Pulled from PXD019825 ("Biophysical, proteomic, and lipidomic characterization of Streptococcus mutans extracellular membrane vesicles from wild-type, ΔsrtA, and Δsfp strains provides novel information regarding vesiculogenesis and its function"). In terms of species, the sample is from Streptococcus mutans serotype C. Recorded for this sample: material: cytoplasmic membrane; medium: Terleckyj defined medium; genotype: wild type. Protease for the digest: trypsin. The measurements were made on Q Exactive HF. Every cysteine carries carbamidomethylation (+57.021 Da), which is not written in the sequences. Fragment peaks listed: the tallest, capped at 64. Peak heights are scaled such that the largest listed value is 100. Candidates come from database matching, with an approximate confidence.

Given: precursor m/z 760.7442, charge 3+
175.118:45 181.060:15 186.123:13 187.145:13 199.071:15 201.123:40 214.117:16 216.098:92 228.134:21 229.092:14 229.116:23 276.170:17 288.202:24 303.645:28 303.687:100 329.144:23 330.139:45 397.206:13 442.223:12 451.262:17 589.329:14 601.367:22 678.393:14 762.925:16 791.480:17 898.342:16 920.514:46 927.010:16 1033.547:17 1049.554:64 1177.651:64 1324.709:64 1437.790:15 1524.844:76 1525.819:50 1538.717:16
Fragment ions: y1 = 175.118, y2 = 288.202, y3 = 451.262, y5 = 678.393, y6 = 791.480, y7 = 920.514, y8 = 1049.554, y9 = 1177.651, y9++ = 589.329, y10 = 1324.709, y11 = 1437.790, y12 = 1524.844, y12++ = 762.925, b2 = 216.098, b3 = 330.139, b2-NH3 = 199.071, int NV-CO = 186.123, int SL = 201.123, int NV = 214.117, int LN = 228.134, int DI = 229.116, int FK = 276.170, int NVD = 329.144
Leading candidate: SQNVDIVSLFKEELNLYLR (prob. 0.99)
Modified residues: none
Elemental formula: C103H166N26O32
Calculated mass: 2279.2161 Da
Precursor error: -2.4 ppm
Protein match: Lipoprotein (IGS65_006560, A0AAX1K0W3)
Measured neutral mass: 2279.211 Da
Order not fixed by the main ion series: S1-Q2, V4-V7, N15-L16